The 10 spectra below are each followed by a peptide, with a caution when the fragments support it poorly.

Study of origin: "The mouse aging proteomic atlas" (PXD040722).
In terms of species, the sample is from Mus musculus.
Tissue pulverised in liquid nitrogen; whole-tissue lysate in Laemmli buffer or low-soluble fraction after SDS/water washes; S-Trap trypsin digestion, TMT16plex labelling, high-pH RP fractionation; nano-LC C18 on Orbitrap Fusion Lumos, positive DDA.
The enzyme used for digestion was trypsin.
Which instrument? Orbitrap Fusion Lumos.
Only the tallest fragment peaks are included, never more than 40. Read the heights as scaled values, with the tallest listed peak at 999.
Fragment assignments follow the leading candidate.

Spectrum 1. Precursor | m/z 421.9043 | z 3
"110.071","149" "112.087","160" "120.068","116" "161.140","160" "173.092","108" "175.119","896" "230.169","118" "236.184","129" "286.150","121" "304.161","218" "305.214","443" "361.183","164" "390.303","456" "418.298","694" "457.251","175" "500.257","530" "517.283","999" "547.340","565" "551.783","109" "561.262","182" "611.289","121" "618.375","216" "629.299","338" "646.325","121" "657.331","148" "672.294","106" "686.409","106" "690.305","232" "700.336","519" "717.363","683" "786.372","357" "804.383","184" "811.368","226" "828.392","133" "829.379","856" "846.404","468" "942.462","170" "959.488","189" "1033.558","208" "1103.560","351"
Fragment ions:
112.087: immonium R-NH3
175.119: y_1+
286.150: y_2-H2O+
304.161: y_2+
305.214: intact tag
390.303: a_1+
418.298: b_1+
500.257: y_4-NH3+
517.283: y_4+
547.340: b_2+
618.375: b_3+
629.299: y_5-NH3+
646.325: y_5+
700.336: y_6-NH3+
717.363: y_6+
828.392: y_7-H2O+
829.379: y_7-NH3+
846.404: y_7+
Rank 1: (tmtpro)-IEAEGRER, probability 95%
Chemical formula: C46[13C]7H91N15[15N]2O18
Cleavages seen: 6 of 7
Measured neutral mass: 1262.691 Da

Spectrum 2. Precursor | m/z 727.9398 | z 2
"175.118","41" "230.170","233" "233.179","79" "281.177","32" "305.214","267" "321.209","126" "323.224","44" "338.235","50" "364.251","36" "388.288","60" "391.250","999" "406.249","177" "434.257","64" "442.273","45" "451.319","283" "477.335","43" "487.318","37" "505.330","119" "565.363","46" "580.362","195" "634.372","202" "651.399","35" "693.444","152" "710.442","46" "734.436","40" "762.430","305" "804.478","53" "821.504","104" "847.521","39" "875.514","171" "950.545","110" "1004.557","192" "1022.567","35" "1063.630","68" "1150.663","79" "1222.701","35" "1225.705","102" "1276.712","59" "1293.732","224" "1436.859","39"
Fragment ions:
305.214: intact tag
364.251: a_1+
451.319: y_1+
477.335: a_2+
487.318: b_2-H2O+
505.330: b_2+
580.362: y_2+
634.372: b_3+
693.444: y_3+
734.436: a_4+
762.430: b_4+
804.478: y_4-NH3+
821.504: y_4+
847.521: a_5+
875.514: b_5+
950.545: y_5+
1004.557: b_6+
1063.630: y_6+
Rank 1: (tmtpro)-SIEQLEK(tmtpro), probability 90%
Chemical formula: C52[13C]14H113N11[15N]4O20
Cleavages seen: 6 of 6
Measured neutral mass: 1453.865 Da

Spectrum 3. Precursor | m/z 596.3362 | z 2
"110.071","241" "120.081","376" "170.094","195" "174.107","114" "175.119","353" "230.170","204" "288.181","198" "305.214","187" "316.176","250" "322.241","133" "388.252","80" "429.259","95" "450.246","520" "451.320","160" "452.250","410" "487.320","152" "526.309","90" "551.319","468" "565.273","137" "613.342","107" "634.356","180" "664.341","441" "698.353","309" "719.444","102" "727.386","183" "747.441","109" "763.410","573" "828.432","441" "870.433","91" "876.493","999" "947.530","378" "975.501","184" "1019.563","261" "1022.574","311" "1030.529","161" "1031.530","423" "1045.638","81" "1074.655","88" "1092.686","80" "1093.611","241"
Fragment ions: no assignments
Rank 1: unassigned
Measured neutral mass: 1190.658 Da

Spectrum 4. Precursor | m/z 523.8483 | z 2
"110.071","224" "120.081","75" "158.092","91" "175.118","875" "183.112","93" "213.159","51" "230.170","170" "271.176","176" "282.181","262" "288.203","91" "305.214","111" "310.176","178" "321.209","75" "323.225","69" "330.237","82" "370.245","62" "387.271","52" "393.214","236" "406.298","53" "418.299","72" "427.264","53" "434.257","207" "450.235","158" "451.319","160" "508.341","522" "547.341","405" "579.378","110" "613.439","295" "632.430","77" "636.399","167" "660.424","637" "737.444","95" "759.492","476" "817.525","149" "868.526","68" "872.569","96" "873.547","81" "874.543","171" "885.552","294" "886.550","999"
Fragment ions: no assignments
Rank 1: not identified
Measured neutral mass: 1045.682 Da

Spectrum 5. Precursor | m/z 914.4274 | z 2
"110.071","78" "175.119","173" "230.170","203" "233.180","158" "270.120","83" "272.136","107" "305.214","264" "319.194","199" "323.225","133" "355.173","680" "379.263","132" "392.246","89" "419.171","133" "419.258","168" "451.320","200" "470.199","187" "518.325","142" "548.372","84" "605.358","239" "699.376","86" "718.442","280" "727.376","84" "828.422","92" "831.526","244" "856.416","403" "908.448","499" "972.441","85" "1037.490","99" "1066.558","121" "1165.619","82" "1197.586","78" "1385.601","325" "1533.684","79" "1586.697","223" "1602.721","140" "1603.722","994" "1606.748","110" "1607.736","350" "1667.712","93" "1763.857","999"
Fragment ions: no assignments
Rank 1: not identified
Measured neutral mass: 1826.840 Da

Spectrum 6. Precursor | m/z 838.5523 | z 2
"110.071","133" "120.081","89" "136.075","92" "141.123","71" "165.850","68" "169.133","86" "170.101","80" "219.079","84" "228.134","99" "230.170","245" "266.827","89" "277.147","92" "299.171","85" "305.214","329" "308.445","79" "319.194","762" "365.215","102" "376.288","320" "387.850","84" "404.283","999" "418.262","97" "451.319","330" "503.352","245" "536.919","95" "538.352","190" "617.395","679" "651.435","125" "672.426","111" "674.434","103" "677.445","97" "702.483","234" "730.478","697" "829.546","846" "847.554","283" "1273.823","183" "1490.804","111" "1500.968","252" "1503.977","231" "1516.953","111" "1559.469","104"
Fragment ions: no assignments
Rank 1: unassigned
Measured neutral mass: 1675.090 Da

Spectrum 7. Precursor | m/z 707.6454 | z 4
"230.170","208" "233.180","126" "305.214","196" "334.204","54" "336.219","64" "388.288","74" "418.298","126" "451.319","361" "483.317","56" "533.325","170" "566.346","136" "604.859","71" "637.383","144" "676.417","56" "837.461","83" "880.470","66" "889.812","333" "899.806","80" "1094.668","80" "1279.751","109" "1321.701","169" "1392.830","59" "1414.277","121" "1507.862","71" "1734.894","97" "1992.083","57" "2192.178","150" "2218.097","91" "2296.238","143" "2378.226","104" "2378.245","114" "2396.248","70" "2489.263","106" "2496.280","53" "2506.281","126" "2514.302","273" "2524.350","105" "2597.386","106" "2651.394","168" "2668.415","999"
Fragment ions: no assignments
Rank 1: no reliable match
Measured neutral mass: 2826.552 Da

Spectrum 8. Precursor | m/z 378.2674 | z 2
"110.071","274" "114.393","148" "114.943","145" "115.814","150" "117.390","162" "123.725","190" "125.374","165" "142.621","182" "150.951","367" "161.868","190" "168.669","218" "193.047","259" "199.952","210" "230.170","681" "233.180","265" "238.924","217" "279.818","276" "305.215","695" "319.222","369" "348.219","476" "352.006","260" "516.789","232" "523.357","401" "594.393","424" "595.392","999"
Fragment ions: no assignments
Rank 1: none found
Measured neutral mass: 754.520 Da

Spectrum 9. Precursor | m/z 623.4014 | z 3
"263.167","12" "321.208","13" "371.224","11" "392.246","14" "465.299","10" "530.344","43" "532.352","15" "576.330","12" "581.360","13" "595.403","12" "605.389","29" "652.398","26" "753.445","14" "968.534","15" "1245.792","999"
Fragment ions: no assignments
Rank 1: unidentified
Measured neutral mass: 1867.182 Da

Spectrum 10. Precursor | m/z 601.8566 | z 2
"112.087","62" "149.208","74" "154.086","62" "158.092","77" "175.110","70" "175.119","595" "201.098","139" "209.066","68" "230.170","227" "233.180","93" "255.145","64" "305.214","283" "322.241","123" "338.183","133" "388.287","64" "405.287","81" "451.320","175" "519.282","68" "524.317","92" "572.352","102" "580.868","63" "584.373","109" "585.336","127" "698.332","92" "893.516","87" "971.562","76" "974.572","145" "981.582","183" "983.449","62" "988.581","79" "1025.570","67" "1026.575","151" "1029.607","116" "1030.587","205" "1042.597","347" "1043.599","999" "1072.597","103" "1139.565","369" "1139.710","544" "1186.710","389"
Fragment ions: no assignments
Rank 1: not identified
Measured neutral mass: 1201.699 Da